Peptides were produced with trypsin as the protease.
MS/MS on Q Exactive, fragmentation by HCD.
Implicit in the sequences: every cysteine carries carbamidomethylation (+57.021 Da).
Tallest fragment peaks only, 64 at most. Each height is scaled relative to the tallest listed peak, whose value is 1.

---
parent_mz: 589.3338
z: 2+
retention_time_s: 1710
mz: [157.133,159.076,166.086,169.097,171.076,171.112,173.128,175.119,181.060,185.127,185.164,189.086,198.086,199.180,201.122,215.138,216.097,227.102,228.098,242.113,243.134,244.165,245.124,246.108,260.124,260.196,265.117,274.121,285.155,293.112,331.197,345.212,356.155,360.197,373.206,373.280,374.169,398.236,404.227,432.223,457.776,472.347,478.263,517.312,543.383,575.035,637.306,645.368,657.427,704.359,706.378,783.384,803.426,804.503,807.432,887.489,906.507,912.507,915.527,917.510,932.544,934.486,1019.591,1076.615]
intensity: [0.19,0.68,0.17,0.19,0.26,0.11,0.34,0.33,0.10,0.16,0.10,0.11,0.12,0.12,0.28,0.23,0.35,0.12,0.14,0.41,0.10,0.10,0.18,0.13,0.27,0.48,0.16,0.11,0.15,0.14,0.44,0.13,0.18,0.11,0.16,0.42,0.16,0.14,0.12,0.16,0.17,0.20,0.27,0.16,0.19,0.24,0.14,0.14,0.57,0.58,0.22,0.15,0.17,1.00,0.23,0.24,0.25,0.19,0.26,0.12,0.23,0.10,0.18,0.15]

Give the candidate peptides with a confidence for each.
TGSQFNAVILK
ID confidence: 99%

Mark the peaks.
159.076 -> b2, 228.098 -> b3-H2O, 246.108 -> b3, 260.196 -> y2, 285.155 -> int NAV, 356.155 -> b4-H2O, 373.280 -> y3, 374.169 -> b4, 398.236 -> int NAVI, 432.223 -> int FNAV, 472.347 -> y4, 543.383 -> y5, 657.427 -> y6, 804.503 -> y7, 915.527 -> y8-NH3, 932.544 -> y8, 1019.591 -> y9, 1076.615 -> y10